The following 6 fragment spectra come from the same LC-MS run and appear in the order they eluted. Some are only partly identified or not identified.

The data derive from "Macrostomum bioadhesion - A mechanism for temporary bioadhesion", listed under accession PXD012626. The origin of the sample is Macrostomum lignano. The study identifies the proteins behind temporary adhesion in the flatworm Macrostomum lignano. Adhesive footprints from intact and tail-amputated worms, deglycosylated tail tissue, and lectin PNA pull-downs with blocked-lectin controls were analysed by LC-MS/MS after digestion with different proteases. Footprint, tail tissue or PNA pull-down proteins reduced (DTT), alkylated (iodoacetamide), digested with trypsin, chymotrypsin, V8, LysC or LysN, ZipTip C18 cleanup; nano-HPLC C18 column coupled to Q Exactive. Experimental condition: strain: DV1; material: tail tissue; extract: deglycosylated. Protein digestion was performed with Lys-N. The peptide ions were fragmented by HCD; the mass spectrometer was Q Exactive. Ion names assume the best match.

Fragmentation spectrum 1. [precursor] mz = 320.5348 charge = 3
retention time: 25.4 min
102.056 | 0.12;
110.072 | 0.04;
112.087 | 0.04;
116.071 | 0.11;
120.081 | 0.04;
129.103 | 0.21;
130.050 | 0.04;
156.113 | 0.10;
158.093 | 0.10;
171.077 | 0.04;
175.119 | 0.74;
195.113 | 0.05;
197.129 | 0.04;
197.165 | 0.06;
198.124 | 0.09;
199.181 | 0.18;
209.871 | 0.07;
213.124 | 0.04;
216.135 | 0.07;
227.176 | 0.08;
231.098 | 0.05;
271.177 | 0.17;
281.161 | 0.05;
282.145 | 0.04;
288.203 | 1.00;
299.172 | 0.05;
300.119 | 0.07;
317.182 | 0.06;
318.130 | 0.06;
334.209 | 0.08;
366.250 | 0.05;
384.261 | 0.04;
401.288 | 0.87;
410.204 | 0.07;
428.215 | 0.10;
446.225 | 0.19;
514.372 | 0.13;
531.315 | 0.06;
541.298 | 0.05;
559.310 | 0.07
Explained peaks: Imm-E 102.056; Imm-R-NH3 112.087; y1-NH3 158.093; y1 175.119; b2-H2O 198.124; internal LL-CO 199.181; b2 216.135; internal LL 227.176; internal TE 231.098; y2-NH3 271.177; y2 288.203; b3-H2O 299.172; internal STE-H2O 300.119; b3 317.182; internal STE 318.130; y3-NH3 384.261; y3 401.288; b4-H2O 428.215; b4 446.225; y4 514.372; a5 531.315; b5-H2O 541.298; b5 559.310
Interpretation: KSTELLIR
P(correct): 99%
Matched intensity: 80% | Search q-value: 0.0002 | Observed mass: 958.583 Da

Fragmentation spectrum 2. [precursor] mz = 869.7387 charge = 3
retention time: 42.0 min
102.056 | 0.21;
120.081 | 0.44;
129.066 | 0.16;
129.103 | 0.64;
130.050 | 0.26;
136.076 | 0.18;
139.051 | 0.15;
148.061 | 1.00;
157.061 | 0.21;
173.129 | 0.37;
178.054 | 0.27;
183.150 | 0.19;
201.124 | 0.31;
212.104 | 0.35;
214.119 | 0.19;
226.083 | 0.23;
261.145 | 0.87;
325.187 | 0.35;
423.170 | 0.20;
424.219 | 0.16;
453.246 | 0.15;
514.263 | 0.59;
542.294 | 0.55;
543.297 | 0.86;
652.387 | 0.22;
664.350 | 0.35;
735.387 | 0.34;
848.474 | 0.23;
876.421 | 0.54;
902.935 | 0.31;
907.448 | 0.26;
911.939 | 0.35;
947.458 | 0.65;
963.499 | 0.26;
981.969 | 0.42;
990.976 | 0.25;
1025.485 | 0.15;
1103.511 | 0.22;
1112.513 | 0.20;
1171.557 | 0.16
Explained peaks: Imm-E 102.056; Imm-F 120.081; y1-H2O 130.050; Imm-Y 136.076; y1 148.061; y2 261.145; internal C[Carbamidomethyl]YV 423.170; b5 664.350; b6 735.387; b7 848.474; b8 963.499
Interpretation: KLC[Carbamidomethyl]YVALDFEQEMQTAASSSSLE
P(correct): 90%
Matched intensity: 31% | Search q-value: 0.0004 | Observed mass: 2606.194 Da

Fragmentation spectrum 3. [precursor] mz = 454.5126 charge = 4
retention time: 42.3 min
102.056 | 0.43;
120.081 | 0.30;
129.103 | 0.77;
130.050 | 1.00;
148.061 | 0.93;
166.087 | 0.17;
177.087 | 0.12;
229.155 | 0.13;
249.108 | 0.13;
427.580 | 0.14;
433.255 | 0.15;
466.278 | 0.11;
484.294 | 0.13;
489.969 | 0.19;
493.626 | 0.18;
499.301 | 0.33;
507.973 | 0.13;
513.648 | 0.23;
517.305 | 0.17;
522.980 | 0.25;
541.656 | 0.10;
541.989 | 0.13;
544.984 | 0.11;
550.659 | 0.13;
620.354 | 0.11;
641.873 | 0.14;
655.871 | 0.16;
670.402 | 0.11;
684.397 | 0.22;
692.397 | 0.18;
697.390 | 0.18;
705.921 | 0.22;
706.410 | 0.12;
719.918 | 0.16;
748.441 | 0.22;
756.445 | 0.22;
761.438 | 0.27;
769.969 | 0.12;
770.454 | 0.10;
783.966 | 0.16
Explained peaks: Imm-E 102.056; b2++ 129.103; y1-H2O 130.050; y1 148.061; y2 249.108; b10+++ 433.255; b11+++ 466.278; b12+++ 499.301; b13+++ 522.980; b12++ 748.441; b13++ 783.966
Interpretation: KKNSLRDWLRVVATE
P(correct): 90%
Matched intensity: 49% | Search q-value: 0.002 | Observed mass: 1814.021 Da

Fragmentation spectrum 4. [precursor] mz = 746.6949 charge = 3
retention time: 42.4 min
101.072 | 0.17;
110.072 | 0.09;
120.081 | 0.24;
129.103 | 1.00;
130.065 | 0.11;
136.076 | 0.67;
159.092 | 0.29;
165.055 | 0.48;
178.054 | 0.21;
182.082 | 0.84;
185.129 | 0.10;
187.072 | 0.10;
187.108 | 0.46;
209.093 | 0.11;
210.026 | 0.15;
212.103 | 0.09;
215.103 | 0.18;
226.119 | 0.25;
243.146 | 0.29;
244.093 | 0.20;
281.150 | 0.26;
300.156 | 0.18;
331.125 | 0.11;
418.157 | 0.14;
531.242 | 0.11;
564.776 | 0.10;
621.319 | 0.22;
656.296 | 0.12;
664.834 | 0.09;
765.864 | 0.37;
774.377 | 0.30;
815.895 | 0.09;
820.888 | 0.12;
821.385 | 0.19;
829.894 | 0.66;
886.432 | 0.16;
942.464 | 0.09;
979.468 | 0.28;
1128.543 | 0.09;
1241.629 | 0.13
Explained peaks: Imm-Q 101.072; Imm-Y 136.076; Imm-W 159.092; y1 182.082; internal LA 185.129; internal AD 187.072; internal DV-CO 187.108; internal NP 212.103; internal DV 215.103; b2-NH3 226.119; b2 243.146; internal DQ 244.093; y2 281.150; internal LAD 300.156; internal SDQ 331.125; internal SSDQ 418.157; b10++ 564.776; b11++ 621.319; b6 656.296; b12++ 664.834; b14++ 765.864; b15-H2O++ 820.888; b15-NH3++ 821.385; b15++ 829.894; b16++ 886.432; b9 942.464; b18++ 979.468; b10 1128.543; b11 1241.629
Interpretation: KNPNSDKSAWLSSDQLADVY
P(correct): 99%
Matched intensity: 71% | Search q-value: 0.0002 | Observed mass: 2237.063 Da

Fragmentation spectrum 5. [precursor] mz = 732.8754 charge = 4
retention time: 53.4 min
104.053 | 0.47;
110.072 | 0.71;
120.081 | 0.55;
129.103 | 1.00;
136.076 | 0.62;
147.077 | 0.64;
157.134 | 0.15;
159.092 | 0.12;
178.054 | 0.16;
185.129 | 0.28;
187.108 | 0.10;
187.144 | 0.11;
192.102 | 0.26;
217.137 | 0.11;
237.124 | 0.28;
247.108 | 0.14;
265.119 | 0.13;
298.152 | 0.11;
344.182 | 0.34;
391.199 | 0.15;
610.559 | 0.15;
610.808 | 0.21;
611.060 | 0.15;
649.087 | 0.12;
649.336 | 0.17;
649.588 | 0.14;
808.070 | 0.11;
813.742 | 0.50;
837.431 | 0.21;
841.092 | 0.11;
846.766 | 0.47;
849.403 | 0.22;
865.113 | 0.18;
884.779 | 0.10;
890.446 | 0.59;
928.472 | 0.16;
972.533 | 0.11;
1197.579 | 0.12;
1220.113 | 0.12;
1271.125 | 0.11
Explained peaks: Imm-M 104.053; Imm-F 120.081; Imm-Y 136.076; y2 147.077; internal LA-CO 157.134; internal LA 185.129; b3 391.199; b21+++ 813.742; b22+++ 846.766; b14++ 849.403; b23+++ 890.446; b21++ 1220.113
Interpretation: KFDNLYGC[Carbamidomethyl]RESLVDGIKRATDVMLAG
P(correct): 60%
Alternatives: something else 40%
Observed mass: 2927.472 Da

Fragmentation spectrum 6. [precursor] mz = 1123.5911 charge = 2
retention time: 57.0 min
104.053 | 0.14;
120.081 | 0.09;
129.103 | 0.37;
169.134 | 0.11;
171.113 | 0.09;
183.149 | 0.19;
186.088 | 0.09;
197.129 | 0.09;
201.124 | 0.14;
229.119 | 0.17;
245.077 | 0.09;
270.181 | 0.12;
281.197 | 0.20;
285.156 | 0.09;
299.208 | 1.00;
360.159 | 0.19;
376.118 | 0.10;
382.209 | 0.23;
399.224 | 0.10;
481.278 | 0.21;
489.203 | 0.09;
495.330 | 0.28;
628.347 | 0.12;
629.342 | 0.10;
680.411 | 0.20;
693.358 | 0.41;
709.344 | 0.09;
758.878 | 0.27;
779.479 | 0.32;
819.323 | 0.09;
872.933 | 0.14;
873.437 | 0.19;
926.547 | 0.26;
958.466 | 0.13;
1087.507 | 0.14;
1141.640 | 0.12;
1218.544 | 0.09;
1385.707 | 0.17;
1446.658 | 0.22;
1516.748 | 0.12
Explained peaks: Imm-M 104.053; Imm-F 120.081; internal VP-CO 169.134; internal AV 171.113; internal GQ 186.088; internal VP 197.129; y2-H2O 201.124; internal ID 229.119; internal DE 245.077; internal IGV 270.181; b3-H2O 281.197; internal VGQ 285.156; b3 299.208; internal MID 360.159; internal DEM 376.118; internal PVGQ 382.209; internal DIIG 399.224; internal PVGQV 481.278; internal DEMI 489.203; b5 495.330; internal PVGQVF 628.347; b7 680.411; b13++ 693.358; b14++ 758.878; b8 779.479; b16++ 872.933; b16++ 13C 873.437; b9 926.547; b11 1141.640; b13 1385.707; b14 1516.748
Interpretation: KAVPVGQVFSQDEMIDIIGVT
P(correct): 90%
Matched intensity: 81% | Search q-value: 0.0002 | Observed mass: 2245.168 Da